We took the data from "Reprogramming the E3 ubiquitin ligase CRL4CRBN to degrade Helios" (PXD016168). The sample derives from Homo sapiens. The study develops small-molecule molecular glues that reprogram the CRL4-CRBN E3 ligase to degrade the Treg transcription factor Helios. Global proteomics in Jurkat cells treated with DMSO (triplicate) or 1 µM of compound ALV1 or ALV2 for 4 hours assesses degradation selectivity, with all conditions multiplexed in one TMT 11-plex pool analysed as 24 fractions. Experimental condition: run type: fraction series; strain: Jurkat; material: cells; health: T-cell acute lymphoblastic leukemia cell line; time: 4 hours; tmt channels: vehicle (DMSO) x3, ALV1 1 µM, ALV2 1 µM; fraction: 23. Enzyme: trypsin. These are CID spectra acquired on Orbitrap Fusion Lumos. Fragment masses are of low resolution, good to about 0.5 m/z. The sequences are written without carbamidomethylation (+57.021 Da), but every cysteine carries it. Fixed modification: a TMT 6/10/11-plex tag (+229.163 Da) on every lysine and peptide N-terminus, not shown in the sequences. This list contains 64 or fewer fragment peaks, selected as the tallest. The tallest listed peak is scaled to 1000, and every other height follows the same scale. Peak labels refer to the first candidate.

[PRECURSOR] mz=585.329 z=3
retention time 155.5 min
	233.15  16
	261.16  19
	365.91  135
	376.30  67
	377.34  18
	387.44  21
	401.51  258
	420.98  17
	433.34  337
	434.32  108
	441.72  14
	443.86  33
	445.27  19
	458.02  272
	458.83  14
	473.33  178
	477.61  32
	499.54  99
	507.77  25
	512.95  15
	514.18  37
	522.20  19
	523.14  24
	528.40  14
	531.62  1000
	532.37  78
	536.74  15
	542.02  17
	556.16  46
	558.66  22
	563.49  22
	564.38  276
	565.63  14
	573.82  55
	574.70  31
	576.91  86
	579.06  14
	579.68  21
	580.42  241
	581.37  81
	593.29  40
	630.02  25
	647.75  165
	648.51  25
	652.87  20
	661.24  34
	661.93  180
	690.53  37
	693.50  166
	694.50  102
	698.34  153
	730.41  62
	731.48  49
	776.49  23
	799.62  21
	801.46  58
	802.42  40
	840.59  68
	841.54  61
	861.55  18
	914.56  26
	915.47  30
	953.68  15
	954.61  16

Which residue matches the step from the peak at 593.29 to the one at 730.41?
They sit 137.12 apart, and that matches histidine (H) (residue mass 137.06).

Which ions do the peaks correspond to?
- y1+, 376.30
- y2+, 433.34
- y3+, 580.42
- y4+, 693.50
- y5+, 840.59
- b3+, 593.29
- b4+, 730.41
- b4++, 365.91
- b5+, 801.46
- b5++, 401.51
- b6+, 914.56
- b6++, 458.02
- b7++, 531.62
- y1+ 13C, 377.34
- y2+ 13C, 434.32

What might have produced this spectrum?
* SFEHALM(+15.99)LFGK	near certain

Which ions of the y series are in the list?
y1, y2, y3, y4 and y5.

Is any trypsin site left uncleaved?
There are none.

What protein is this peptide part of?
Mesoderm induction early response protein 3 (MIER3, Q7Z3K6), residues 289 to 299.

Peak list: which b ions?
b3, b4, b5, b6 and b7.